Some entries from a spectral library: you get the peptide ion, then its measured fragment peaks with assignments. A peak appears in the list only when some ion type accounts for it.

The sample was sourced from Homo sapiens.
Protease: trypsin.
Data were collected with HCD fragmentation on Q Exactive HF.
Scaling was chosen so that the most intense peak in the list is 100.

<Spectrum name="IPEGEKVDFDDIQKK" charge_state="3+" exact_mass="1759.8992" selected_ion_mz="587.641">
<mzs>129.1025 130.0864 147.1131 183.1494 275.2066 403.2659 413.1655 447.2360 490.2625 516.3500 541.2595 549.9457 618.3348 631.3750 640.3251 711.3681 746.4028 766.8801 775.8909 815.9081 824.4150 893.4730 1008.4963 1107.5745 1245.5596</mzs>
<intensities>94 27 43 8 19 9 11 8 14 15 8 100 9 11 9 36 12 21 37 5 54 11 24 15 10</intensities>
<annotation>"y1-H2O+" "y1-NH3+" "y1+" "a2+" "y2+" "y3+" "internal PEGE" "y7++" "internal KVDF" "y4+" "internal PEGEK" "y14+++" "y10++" "y5+" "internal PEGEKV" "y12++" "y6+" "y13-H2O++" "y13++" "y14-NH3++" "y14++" "y7+" "y8+" "y9+" "b11+"</annotation>
</Spectrum>
Conf.: 99%

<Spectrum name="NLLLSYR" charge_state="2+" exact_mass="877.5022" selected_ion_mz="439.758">
<mzs>86.0970 136.0760 175.1195 200.1396 211.1079 228.1347 341.2195 425.2141 538.2958 651.3851</mzs>
<intensities>100 6 9 6 6 34 3 26 17 21</intensities>
<annotation>"L/I immonium" "Y immonium" "y1+" "a2+" "b2-NH3+" "b2+" "b3+" "y3+" "y4+" "y5+"</annotation>
</Spectrum>
Conf.: 95%

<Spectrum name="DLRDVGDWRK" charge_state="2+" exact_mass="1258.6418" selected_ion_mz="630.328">
<mzs>112.0872 129.1024 130.0867 147.1129 159.0916 201.1234 229.1181 343.1868 385.2194 472.2696 483.2202 489.2930 500.2486 516.2736 557.2761 563.8068 572.8149 621.3240 621.8176 656.3353 661.3411 760.4089 771.3634 875.4398 957.4477</mzs>
<intensities>2 24 4 11 3 10 4 4 6 1 2 94 8 2 8 1 70 14 20 27 4 5 100 6 2</intensities>
<annotation>"R-NH3 immonium" "y1-H2O+" "y1-NH3+" "y1+" "W immonium" "a2+" "b2+" "internal WR" "b3+" "y3-NH3+" "b4-NH3+" "y3+" "b4+" "y8++" "b9++" "y9-H2O++" "y9++" "p-H2O++" "p-NH3++" "b6+" "y5+" "y6+" "b7+" "y7+" "b8+"</annotation>
</Spectrum>
Conf.: 99%